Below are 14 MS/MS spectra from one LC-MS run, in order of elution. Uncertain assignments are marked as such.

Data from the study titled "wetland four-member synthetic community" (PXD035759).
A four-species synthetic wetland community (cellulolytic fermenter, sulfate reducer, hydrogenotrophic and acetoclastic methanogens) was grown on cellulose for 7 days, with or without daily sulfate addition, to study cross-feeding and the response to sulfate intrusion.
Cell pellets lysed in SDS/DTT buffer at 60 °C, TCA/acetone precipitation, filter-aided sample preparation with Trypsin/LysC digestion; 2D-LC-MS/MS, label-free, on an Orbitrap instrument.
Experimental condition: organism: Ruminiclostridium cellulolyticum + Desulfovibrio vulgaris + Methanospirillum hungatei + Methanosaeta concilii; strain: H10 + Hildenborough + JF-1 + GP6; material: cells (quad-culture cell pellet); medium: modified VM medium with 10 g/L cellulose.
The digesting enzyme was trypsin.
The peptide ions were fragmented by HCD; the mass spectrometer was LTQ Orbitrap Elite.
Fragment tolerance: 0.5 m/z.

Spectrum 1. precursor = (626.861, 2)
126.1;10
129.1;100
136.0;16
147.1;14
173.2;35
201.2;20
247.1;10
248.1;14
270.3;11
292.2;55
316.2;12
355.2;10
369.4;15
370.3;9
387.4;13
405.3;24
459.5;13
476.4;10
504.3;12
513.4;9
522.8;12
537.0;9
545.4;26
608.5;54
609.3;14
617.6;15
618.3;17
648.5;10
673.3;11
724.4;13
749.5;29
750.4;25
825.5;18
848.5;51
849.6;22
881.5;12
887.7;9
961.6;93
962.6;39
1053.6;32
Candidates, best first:
1. YKIVTDVSVTK, 0.99
Theoretical neutral mass: 1251.7075 Da
Explained intensity: 53%
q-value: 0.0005
Peak labels:
ion	m/z
y1-H2O	129.1
y1	147.1
y2	248.1
b2	292.2
b3-H2O	387.4
b3	405.3
a4	476.4
b4	504.3
y6	648.5
y7	749.5
y8	848.5
y8 isotope	849.6
y9	961.6
y9 isotope	962.6

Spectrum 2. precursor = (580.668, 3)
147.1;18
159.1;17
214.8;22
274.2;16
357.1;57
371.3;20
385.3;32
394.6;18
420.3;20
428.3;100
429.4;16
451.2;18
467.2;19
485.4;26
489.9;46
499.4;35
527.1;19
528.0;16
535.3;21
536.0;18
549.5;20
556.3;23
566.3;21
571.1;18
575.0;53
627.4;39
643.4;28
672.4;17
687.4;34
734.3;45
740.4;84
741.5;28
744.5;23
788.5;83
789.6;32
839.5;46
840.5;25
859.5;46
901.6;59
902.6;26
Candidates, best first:
1. SADPKQIVLTSN[Deamidated]KPLK, 0.95
Theoretical neutral mass: 1738.9829 Da
Explained intensity: 63%
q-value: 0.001
Peak labels:
ion	m/z
y1	147.1
b2	159.1
b3	274.2
y3	357.1
b4	371.3
b8++	420.3
y4	485.4
y13+++	489.9
b5	499.4
b11++	571.1
parent-H2O+++	575.0
b6	627.4
y6	687.4
y13++	734.3
b7	740.4
b7 isotope	741.5
y7	788.5
y7 isotope	789.6
b8	839.5
b8 isotope	840.5
y8	901.6
y8 isotope	902.6

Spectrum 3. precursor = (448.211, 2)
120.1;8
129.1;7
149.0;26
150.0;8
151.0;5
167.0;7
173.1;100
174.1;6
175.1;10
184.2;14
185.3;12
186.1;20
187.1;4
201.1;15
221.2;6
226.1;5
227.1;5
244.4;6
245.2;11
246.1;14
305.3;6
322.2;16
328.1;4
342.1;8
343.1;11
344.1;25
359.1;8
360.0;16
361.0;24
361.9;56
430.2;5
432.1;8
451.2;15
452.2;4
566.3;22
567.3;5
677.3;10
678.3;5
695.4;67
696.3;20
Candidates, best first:
1. SLEDEFR, 0.99
Theoretical neutral mass: 894.4083 Da
Explained intensity: 47%
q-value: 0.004
Peak labels:
ion	m/z
immonium F	120.1
a2	173.1
y1	175.1
b2	201.1
y2	322.2
y3	451.2
y3 isotope	452.2
y4	566.3
y4 isotope	567.3
y5-H2O	677.3
y5	695.4
y5 isotope	696.3

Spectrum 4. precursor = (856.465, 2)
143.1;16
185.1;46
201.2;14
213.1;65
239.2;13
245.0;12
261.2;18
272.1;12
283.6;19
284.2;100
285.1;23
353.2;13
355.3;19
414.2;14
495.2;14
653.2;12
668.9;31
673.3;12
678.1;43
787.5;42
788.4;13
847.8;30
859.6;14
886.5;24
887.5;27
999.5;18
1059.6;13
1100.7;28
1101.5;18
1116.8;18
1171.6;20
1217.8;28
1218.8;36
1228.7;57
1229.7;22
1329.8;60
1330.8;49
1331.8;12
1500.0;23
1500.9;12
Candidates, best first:
1. VIAVTGATLVND[Dehydrated]DSLNK, 0.35
2. VIAVTGATLVNDD[Dehydrated]SLNK, 0.35
3. VIAVTGATLVNDDS[Dehydrated]LNK, 0.15
The site of the modification is ambiguous.
Peak labels (top candidate):
ion	m/z
a2	185.1
b2	213.1
y2	261.2
b3	284.2
a4	355.3
y6	673.3
y7	787.5
y7 isotope	788.4
parent-H2O++	847.8
y8	886.5
y9	999.5
y10	1100.7
y10 isotope	1101.5
y11	1171.6
y12	1228.7
y12 isotope	1229.7
y13	1329.8
y13 isotope	1330.8
y15	1500.0
y15 isotope	1500.9

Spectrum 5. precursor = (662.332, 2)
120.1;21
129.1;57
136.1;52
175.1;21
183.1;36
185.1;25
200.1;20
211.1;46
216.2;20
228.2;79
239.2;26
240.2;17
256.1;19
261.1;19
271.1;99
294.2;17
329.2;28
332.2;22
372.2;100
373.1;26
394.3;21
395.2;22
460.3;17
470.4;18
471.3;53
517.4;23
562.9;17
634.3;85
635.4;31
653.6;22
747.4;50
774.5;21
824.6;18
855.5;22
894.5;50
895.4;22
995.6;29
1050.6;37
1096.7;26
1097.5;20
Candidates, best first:
1. LNTTFIYVTHD, 0.99
Theoretical neutral mass: 1322.6507 Da
Explained intensity: 63%
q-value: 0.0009
Peak labels:
ion	m/z
immonium F	120.1
immonium Y	136.1
a2	200.1
b2-NH3	211.1
b2	228.2
y2	271.1
b3	329.2
y3	372.2
y3 isotope	373.1
y4	471.3
y5	634.3
y5 isotope	635.4
parent-H2O++	653.6
y6	747.4
y7	894.5
y7 isotope	895.4
y8	995.6
y9	1096.7
y9 isotope	1097.5

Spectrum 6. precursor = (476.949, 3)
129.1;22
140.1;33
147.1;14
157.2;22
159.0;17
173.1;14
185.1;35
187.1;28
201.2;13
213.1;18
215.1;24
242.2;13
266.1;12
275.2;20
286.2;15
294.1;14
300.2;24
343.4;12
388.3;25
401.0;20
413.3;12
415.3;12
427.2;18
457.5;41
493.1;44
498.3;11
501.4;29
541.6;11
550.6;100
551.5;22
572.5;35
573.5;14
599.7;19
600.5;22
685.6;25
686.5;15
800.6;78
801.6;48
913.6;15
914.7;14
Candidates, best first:
1. ETVDAIDLAILKK, 0.99
Theoretical neutral mass: 1427.8235 Da
Explained intensity: 61%
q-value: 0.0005
Peak labels:
ion	m/z
y1-H2O	129.1
y1	147.1
b2-H2O	213.1
y2	275.2
y6++	343.4
y3	388.3
y7++	401.0
b4-H2O	427.2
y8++	457.5
y9++	493.1
b5-H2O	498.3
y4	501.4
y10-H2O++	541.6
y10++	550.6
y5	572.5
y5 isotope	573.5
y6	685.6
y7	800.6
y7 isotope	801.6
y8	913.6

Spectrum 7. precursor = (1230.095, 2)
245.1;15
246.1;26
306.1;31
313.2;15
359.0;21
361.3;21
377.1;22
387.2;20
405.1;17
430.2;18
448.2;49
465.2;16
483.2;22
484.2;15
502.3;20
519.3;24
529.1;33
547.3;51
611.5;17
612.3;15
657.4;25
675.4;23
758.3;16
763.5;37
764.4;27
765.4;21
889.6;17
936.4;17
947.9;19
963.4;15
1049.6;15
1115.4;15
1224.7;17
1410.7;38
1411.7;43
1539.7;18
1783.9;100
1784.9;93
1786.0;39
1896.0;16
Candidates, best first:
1. AASM[Oxidation]AVQPYIGESSSTVGTMIDVK isolated at M+1, 0.90
Theoretical neutral mass: 2457.1767 Da
Explained intensity: 55%
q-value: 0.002
Peak labels:
ion	m/z
y2	246.1
b4-H2O	359.0
y3	361.3
b4	377.1
b5-H2O	430.2
b5	448.2
a6	519.3
b6	547.3
b7-H2O	657.4
b7	675.4
y7	763.5
y9	963.4
y21++	1115.4
y12	1224.7
y14	1410.7
y17	1783.9
y17 isotope	1784.9

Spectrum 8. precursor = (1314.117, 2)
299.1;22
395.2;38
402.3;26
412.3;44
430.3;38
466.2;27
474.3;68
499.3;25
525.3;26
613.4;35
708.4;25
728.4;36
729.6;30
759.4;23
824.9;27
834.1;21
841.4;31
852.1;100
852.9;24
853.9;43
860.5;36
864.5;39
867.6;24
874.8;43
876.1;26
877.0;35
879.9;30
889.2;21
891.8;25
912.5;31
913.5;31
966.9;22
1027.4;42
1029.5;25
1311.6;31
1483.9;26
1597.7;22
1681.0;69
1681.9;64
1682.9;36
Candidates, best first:
1. LSGTALSNADVNGDGQVDALDFATM[Oxidation]K isolated at M+1, 0.90
Theoretical neutral mass: 2625.2228 Da
Explained intensity: 34%
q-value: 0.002
Peak labels:
ion	m/z
y3	395.2
a5	402.3
b5-H2O	412.3
b5	430.3
y4	466.2
b6-H2O	525.3
y5	613.4
y6	728.4
y7	841.4
y8	912.5
y9	1027.4
b11	1029.5
y12	1311.6
y14	1483.9
y15	1597.7

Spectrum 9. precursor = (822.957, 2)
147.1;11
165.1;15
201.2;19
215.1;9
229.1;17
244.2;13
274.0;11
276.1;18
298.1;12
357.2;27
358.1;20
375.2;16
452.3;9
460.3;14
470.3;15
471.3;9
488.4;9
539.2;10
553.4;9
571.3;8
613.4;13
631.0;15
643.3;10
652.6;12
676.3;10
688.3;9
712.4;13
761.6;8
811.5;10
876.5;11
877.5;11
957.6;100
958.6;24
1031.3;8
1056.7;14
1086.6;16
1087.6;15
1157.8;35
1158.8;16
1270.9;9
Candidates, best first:
1. TGDTITVPVTLSN[Deamidated]VVK, 0.90
Theoretical neutral mass: 1643.8982 Da
Explained intensity: 54%
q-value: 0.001
Peak labels:
ion	m/z
y1	147.1
y2-NH3	229.1
b3	274.0
b4-H2O	357.2
b4	375.2
y4	460.3
b5-H2O or y9-H2O++	470.3
b5	488.4
b6-H2O	571.3
b7	688.3
y7	761.6
y9	957.6
y9 isotope	958.6
y10	1056.7
y11	1157.8
y11 isotope	1158.8
y12	1270.9

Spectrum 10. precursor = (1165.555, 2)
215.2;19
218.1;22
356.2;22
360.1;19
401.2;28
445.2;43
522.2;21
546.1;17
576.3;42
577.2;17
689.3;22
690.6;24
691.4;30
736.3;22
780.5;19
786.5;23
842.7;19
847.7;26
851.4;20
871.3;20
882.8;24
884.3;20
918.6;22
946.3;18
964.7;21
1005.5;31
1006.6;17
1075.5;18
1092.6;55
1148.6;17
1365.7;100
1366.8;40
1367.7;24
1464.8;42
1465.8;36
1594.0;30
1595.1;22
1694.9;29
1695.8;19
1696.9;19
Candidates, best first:
1. LTGEYATEVSDASGMQLMNIAK isolated at M+1, 0.99
Theoretical neutral mass: 2328.0977 Da
Explained intensity: 64%
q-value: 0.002
Peak labels:
ion	m/z
b2	215.2
y2	218.1
b4	401.2
y4	445.2
b5-H2O	546.1
y5	576.3
y5 isotope	577.2
y6	689.3
b7	736.3
y9	1005.5
y9 isotope	1006.6
y10-NH3	1075.5
y10	1092.6
b11-H2O	1148.6
y13	1365.7
y13 isotope	1366.8
y14	1464.8
y14 isotope	1465.8
y15	1594.0
y15 isotope	1595.1
y16	1694.9
y16 isotope	1695.8

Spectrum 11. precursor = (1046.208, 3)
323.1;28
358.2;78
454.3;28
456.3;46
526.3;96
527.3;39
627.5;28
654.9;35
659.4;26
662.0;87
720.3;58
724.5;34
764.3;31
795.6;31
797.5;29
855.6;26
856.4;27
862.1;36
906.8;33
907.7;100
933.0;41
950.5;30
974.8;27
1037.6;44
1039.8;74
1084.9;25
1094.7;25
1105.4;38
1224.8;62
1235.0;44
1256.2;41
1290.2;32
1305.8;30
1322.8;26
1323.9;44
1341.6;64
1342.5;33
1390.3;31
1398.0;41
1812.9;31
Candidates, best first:
1. KLVLTLGYSHPVEMEDPEGIATEVPAPNK isolated at M+2, 0.90
Theoretical neutral mass: 3133.6006 Da
Explained intensity: 40%
Peak labels:
ion	m/z
b3-H2O	323.1
y3	358.2
b4	454.3
y5	526.3
y5 isotope	527.3
b12++	654.9
y13++	662.0
y8	855.6
b16++	906.8
b10-H2O	1094.7
b20++	1105.4
y13	1322.8
y25++	1341.6
y26++	1398.0
b16	1812.9

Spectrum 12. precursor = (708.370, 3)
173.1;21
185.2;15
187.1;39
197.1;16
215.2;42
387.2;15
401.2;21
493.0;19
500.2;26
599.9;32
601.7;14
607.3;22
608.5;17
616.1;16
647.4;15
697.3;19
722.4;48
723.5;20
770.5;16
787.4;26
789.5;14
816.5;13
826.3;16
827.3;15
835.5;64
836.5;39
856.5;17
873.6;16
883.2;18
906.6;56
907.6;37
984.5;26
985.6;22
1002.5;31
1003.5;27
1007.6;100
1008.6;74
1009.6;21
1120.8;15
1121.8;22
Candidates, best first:
1. LTADVDGDSQITALDFSLIK isolated at M+1, 0.99
Theoretical neutral mass: 2121.0841 Da
Explained intensity: 68%
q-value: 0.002
Peak labels:
ion	m/z
a2	187.1
b2-H2O	197.1
b2	215.2
b4	401.2
b10-H2O++	493.0
b5	500.2
b12-H2O++	599.9
y5	607.3
y6	722.4
y6 isotope	723.5
b8	787.4
y7	835.5
y7 isotope	836.5
y8	906.6
y8 isotope	907.6
b10-H2O	984.5
b10	1002.5
y9	1007.6
y9 isotope	1008.6
y10	1120.8

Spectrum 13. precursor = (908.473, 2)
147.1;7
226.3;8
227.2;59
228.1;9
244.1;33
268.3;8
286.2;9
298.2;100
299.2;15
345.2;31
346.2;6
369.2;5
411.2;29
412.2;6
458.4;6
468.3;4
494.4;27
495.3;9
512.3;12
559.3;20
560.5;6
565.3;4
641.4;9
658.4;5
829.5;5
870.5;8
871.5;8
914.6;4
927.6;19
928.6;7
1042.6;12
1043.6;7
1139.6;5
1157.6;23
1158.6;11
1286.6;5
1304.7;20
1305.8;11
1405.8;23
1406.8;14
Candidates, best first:
1. [Formyl]-VVALTFDDGPDVTLTPK, 0.85
Theoretical neutral mass: 1814.9302 Da
Explained intensity: 87%
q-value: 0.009
Peak labels:
ion	m/z
y1	147.1
y2-H2O	226.3
b2	227.2
y2	244.1
b3	298.2
y3	345.2
b4	411.2
b4 isotope	412.2
y4	458.4
b5-H2O	494.4
b5-H2O isotope	495.3
b5	512.3
y5	559.3
y5 isotope	560.5
b6-H2O or y6-NH3	641.4
y6	658.4
y8	870.5
b8-H2O	871.5
y9	927.6
y10	1042.6
b10	1043.6
y11-H2O	1139.6
y11	1157.6
b11	1158.6
y12-H2O	1286.6
y12	1304.7
y12 isotope	1305.8
y13	1405.8
y13 isotope	1406.8

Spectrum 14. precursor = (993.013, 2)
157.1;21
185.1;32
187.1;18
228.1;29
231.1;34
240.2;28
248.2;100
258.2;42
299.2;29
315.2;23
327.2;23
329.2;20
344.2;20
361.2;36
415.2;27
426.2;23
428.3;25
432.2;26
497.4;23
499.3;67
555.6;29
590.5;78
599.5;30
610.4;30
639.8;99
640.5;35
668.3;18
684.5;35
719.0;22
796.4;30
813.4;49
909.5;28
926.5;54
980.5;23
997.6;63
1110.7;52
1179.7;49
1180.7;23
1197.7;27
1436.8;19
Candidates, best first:
1. LANEAGEQIALSVASVALND, 0.99
Theoretical neutral mass: 1984.0113 Da
Explained intensity: 59%
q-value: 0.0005
Peak labels:
ion	m/z
a2	157.1
b2	185.1
y2-NH3	231.1
y2	248.2
b3	299.2
y3-NH3	344.2
y3	361.2
y4-NH3	415.2
b4	428.3
y4	432.2
b5	499.3
b7-NH3	668.3
b8-NH3	796.4
b8	813.4
b9-NH3	909.5
b9	926.5
b10-NH3	980.5
b10	997.6
b11	1110.7
b12-H2O	1179.7
b12-H2O isotope	1180.7
b12	1197.7
b15-H2O	1436.8